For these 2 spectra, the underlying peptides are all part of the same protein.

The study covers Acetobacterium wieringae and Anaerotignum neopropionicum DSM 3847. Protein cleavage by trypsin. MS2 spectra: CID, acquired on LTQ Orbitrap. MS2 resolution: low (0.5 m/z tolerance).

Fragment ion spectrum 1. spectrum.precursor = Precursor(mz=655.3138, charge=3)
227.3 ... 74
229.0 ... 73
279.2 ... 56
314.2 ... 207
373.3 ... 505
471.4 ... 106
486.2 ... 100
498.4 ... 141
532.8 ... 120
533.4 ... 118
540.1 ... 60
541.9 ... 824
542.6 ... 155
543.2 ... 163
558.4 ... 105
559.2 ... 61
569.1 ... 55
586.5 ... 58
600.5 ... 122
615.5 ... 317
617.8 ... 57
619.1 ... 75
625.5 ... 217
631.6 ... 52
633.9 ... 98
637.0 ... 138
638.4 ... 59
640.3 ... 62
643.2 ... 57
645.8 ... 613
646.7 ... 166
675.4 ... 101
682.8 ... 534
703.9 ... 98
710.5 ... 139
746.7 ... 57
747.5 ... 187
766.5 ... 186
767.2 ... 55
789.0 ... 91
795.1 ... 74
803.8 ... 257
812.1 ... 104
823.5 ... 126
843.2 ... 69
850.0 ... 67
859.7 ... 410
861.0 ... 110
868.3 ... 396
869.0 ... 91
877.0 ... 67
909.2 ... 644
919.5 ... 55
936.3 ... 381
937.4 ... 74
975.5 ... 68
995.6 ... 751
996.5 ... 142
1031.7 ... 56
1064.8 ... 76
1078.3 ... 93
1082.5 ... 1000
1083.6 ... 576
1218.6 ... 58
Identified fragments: 229.0 (b2); 471.4 (b4); 558.4 (y5); 600.5 (b5 or b10-H2O²⁺); 615.5 (y6); 625.5 (y11²⁺); 675.4 (b11²⁺); 682.8 (y12²⁺); 703.9 (b12²⁺); 747.5 (y13²⁺); 803.8 (y14²⁺ or b14²⁺); 812.1 (b7); 859.7 (b15²⁺ or y15-H2O²⁺); 868.3 (y15²⁺); 909.2 (b16²⁺); 975.5 (b8); 1218.6 (b10)
Sequence: DIELEDPYENMGAQLVK
Confidence in the match: very high, 99%

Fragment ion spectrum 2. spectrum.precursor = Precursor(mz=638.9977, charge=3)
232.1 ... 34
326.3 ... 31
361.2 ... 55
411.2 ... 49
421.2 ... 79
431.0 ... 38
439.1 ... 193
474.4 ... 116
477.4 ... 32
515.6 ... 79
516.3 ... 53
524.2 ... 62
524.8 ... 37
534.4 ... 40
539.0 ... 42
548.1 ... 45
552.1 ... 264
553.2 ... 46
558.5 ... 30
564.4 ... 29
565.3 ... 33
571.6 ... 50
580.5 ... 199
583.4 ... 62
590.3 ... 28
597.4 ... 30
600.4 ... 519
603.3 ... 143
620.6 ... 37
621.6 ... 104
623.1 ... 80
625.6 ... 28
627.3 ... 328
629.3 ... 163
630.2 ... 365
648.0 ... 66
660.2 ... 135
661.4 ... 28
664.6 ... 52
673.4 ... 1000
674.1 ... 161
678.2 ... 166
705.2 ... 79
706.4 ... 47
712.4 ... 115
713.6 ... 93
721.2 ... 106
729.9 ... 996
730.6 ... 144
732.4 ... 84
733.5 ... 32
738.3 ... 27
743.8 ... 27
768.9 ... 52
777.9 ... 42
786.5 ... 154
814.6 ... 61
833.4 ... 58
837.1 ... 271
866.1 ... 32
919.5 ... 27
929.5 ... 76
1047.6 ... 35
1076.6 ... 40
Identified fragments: 232.1 (y2); 361.2 (y3); 474.4 (y4); 516.3 (y9²⁺); 552.1 (y10²⁺); 580.5 (y11²⁺); 603.3 (y5); 629.3 (y12-NH3²⁺ or y12-H2O²⁺); 673.4 (y13²⁺); 712.4 (b14-H2O²⁺); 721.2 (b14²⁺ or y14-H2O²⁺); 729.9 (y14²⁺); 732.4 (y6); 733.5 (y6 isotope); 786.5 (y15²⁺); 837.1 (y16²⁺)
Sequence: ELTIIADGAGNKEEIEGR
Confidence in the match: very high, 99%

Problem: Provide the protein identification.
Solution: Chaperonin GroEL (groL, A0A136WF42, Anaerotignum neopropionicum).

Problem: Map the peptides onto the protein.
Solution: DIELEDPYENMGAQLVK (58-74), ELTIIADGAGNKEEIEGR (326-343).

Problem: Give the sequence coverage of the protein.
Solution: They cover 6% of the protein, 35 of its 542 residues.